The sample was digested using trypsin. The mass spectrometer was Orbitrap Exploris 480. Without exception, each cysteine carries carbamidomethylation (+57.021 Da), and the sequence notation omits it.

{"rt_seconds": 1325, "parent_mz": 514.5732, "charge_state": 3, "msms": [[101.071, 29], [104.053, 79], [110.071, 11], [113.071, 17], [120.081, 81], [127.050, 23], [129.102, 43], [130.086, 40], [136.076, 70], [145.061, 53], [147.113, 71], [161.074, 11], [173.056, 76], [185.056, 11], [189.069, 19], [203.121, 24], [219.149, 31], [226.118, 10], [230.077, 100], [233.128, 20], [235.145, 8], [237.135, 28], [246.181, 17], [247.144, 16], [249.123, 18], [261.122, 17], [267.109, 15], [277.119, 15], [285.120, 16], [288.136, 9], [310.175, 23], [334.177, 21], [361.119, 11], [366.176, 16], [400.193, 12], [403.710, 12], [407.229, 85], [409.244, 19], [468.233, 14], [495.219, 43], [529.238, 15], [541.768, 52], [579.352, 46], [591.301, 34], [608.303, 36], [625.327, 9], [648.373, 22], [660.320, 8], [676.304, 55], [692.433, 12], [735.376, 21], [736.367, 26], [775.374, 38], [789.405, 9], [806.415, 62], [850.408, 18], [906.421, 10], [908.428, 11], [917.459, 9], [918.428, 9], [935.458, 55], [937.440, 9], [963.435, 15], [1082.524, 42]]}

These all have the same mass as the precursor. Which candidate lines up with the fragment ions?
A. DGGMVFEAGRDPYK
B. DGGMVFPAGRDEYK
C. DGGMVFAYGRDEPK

Choose A, DGGMVFEAGRDPYK. Matching b and y ions: 14 for A, 10 for B and 9 for C.

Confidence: firm, 99%
Assignments: 104.053 (imm(M)); 120.081 (imm(F)); 129.102 (y1-H2O); 130.086 (y1-NH3); 136.076 (imm(Y)); 145.061 (a2); 147.113 (y1); 161.074 (int(GM-CO)); 173.056 (b2); 189.069 (int(GM)); 219.149 (int(VF-CO)); 230.077 (b3); 233.128 (int(PY-CO)); 247.144 (int(VF)); 249.123 (int(FE-CO)); 261.122 (int(PY)); 277.119 (int(FE)); 288.136 (int(GMV)); 310.175 (y2); 361.119 (b4); 400.193 (int(AGRD)); 403.710 (y7²⁺); 407.229 (y3); 468.233 (y8²⁺); 541.768 (y9²⁺); 591.301 (y10²⁺); 735.376 (y6); 806.415 (y7); 918.428 (y8-NH3); 935.458 (y8); 1082.524 (y9)